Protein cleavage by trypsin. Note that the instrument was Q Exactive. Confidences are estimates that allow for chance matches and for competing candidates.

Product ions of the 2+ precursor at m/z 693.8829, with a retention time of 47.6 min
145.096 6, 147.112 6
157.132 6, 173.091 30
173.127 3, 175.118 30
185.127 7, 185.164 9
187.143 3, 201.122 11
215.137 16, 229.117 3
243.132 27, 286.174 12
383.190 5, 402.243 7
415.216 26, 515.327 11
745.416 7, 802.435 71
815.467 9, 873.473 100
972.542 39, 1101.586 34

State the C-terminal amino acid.
It is arginine (R).

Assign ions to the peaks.
m/z 175.12: y1
m/z 402.24: y4
m/z 515.33: y5
m/z 745.42: y7
m/z 802.44: y8
m/z 873.47: y9
m/z 972.54: y10
m/z 1101.59: y11
m/z 173.09: b2
m/z 286.17: b3
m/z 415.22: b4
m/z 145.10: a2
m/z 157.13: int. AI-CO
m/z 185.13: int. AI
m/z 201.12: int. EV-CO
m/z 215.14: int. IE-CO
m/z 229.12: int. EV
m/z 243.13: int. IE

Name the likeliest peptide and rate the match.
TAIEVAGTELGAVR (99%)

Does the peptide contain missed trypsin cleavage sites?
No, none.

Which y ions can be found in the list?
y1, y4, y5, y7, y8, y9, y10 and y11.

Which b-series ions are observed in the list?
b2, b3 and b4.

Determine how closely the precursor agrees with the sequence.
The calculated m/z equals 693.8830; accordingly, the error equals -0.1 ppm.